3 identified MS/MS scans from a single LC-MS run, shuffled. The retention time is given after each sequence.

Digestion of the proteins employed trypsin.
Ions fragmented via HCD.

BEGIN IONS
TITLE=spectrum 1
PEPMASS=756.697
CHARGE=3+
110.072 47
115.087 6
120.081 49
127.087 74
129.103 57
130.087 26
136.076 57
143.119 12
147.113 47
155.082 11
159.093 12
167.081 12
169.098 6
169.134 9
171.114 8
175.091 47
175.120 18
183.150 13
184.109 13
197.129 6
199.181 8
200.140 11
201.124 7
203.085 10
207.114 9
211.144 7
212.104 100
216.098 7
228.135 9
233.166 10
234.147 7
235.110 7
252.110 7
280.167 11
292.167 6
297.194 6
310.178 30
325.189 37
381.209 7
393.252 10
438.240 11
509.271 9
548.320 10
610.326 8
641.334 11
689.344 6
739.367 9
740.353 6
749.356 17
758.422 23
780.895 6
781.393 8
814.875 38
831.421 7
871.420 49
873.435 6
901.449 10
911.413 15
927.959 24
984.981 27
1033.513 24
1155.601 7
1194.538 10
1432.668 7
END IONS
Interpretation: AMPNILMFRPADGN(deam)ETAGAYK (highly likely, 95%)
Fragment matches: {"imm. F": 120.081, "y1-H2O": 129.103, "y1-NH3": 130.087, "imm. Y": 136.076, "y1": 147.113, "int(PA)": 169.098, "a2": 175.091, "int(PN-CO)": 184.109, "int(NI-CO)": 200.140, "b2": 203.085, "int(AY-CO)": 207.114, "int(PN)": 212.104, "int(NI)": 228.135, "int(AY)": 235.110, "y2-H2O": 292.167, "y2": 310.178, "int(PNI)": 325.189, "y4": 438.240, "y5": 509.271, "y6": 610.326, "y19+++": 689.344, "y7": 739.367, "y14-H2O++": 740.353, "y14++": 749.356, "y15++": 814.875, "y16++": 871.420, "y9": 911.413, "y17++": 927.959, "y18++": 984.981, "y19++": 1033.513, "y12": 1194.538}
Recorded at 55.3 min

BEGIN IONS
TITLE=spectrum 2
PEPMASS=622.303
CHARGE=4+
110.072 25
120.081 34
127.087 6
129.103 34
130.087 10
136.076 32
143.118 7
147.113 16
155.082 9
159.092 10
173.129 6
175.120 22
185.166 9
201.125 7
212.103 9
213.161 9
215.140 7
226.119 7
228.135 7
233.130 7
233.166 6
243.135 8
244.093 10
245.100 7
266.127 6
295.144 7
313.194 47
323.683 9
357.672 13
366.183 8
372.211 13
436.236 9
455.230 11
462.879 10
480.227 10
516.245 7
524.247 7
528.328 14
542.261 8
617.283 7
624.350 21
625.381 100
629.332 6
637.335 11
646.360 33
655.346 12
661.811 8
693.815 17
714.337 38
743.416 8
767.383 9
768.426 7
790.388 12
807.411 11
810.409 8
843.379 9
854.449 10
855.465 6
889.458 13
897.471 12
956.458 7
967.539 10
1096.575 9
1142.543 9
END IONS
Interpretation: KFELQPPPYPM(ox)DALEPHMSSR (highly likely, 95%) / KFELQPPPYP(ox)MDALEPHMSSR (less likely, 5%)
Fragment matches (best match): {"imm. H": 110.072, "imm. F": 120.081, "imm. Y": 136.076, "y1": 175.120, "b5++": 323.683, "y6++": 357.672, "b6++": 372.211, "int(PPPY)": 455.230, "y12+++": 462.879, "y4": 480.227, "y5": 617.283, "b5-NH3": 629.332, "b5": 646.360, "y12-CH4SO++": 661.811, "y12++": 693.815, "y6": 714.337, "b6": 743.416, "y7": 843.379, "y8": 956.458, "y10": 1142.543}
Recorded at 45.7 min

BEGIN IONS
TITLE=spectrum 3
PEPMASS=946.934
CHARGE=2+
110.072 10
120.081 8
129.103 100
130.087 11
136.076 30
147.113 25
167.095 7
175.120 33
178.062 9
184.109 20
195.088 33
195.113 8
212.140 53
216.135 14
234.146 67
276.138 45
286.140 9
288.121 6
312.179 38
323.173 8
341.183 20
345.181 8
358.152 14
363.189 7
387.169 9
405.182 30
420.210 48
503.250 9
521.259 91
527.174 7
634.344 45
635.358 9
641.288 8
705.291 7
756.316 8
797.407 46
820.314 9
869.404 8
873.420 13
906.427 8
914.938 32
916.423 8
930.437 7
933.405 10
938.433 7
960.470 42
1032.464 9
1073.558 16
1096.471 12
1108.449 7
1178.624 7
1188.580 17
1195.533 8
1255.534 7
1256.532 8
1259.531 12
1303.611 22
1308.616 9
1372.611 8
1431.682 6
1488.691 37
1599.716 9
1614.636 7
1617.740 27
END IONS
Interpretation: M(ox)KEGQN(deam)DIYYITGESK (almost certain, 99%)
Fragment matches: {"y1-H2O": 129.103, "y1-NH3": 130.087, "imm. Y": 136.076, "y1": 147.113, "b2-CH4SO": 212.140, "y2-H2O": 216.135, "y2": 234.146, "b2": 276.138, "int(TGE)": 288.121, "b3-CH4SO": 341.183, "y3-H2O": 345.181, "y3": 363.189, "b3-H2O": 387.169, "b3": 405.182, "y4": 420.210, "y5-H2O": 503.250, "y5": 521.259, "y6": 634.344, "b6-CH4SO": 641.288, "b6": 705.291, "b7-CH4SO": 756.316, "y7": 797.407, "b7": 820.314, "b8-CH4SO": 869.404, "y15++": 873.420, "precursor-CH4SO++": 914.938, "b8": 933.405, "y8": 960.470, "b9-CH4SO": 1032.464, "y9": 1073.558, "b9": 1096.471, "y10": 1188.580, "b10-CH4SO": 1195.533, "b10": 1259.531, "y11": 1303.611, "b11-CH4SO": 1308.616, "b11": 1372.611, "y12": 1431.682, "y13": 1488.691, "y14-H2O": 1599.716, "y14": 1617.740}
Recorded at 30.5 min